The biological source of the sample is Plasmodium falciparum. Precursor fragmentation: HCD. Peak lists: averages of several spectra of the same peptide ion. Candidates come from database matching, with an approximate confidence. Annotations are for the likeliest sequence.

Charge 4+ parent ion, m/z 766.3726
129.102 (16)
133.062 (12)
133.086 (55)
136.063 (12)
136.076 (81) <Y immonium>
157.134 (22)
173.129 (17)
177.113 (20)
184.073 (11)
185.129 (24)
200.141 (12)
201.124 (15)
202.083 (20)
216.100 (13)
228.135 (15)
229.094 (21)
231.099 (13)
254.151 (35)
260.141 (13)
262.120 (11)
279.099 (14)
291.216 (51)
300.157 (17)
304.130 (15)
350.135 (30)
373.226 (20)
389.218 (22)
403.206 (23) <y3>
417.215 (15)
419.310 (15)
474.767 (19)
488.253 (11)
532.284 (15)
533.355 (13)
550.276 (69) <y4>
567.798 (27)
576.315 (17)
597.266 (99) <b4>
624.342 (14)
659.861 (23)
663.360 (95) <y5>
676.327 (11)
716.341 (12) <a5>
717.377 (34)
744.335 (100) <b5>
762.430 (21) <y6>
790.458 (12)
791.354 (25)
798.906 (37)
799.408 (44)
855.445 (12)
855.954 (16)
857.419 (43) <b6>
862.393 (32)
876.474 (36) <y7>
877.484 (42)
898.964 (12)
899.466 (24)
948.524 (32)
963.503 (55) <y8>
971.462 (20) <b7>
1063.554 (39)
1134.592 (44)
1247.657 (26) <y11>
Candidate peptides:
- (+144.10)-SSYDFINNNSQNSTVGNLSNVLFNNR | good, 90%
Theoretical neutral mass: 3061.4611 Da
Matched intensity: 38%
Order not fixed by the main ion series: S1-D4, N8-V15, G16-L18, N24-R26